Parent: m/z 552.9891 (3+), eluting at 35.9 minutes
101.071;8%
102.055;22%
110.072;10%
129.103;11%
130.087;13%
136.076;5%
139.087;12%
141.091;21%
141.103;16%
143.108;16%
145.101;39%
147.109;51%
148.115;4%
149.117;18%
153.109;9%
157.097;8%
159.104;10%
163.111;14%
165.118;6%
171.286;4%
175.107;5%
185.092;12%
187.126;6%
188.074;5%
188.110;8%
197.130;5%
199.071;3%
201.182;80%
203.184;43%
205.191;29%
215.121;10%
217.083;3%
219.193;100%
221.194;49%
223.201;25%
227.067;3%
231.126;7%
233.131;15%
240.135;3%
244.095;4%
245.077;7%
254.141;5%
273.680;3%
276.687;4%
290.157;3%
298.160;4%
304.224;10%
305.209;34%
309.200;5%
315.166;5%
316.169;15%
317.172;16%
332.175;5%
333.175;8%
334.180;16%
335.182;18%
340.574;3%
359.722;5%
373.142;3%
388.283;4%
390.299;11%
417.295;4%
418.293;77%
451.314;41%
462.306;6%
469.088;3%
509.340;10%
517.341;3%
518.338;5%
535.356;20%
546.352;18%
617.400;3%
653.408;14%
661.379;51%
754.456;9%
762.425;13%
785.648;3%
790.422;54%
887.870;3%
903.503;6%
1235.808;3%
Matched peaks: [(418.293, "b1+"), (790.422, "b4+"), (661.379, "b3+"), (451.314, "y1+"), (305.209, "tag ion"), (102.055, "Imm-E"), (546.352, "b2+"), (653.408, "y3+"), (762.425, "a4+"), (390.299, "a1+"), (754.456, "y4+"), (101.071, "Imm-Q"), (903.503, "b5+"), (276.687, "y2++")]
Candidate: (itraq8)-LQDELTTTK(itraq8), very strong, 99%
Modifications: an iTRAQ 8-plex tag on the N-terminus and an iTRAQ 8-plex tag on K9
Chemical formula: C58[13C]14H125N17[15N]2O24
Monoisotopic mass: 1655.9555 Da
Precursor error: -6.1 ppm
Matched intensity: 29%
Protein's organism: Capra hircus
Neutral mass: 1655.945 Da

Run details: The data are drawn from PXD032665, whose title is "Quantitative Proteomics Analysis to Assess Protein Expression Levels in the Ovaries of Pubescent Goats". Species sampled: Capra hircus. Ovarian proteins extracted, trypsin digested, iTRAQ labelled and pooled; Easy-nLC 1200 C18 nano-LC (60 min gradient) coupled to Orbitrap Exploris 480, nano-ESI positive, data-dependent acquisition with HCD. Sample conditions: strain: Anhui white goat; material: ovary; itraq mix: prepubertal and pubertal ovaries. The enzyme used for digestion was trypsin.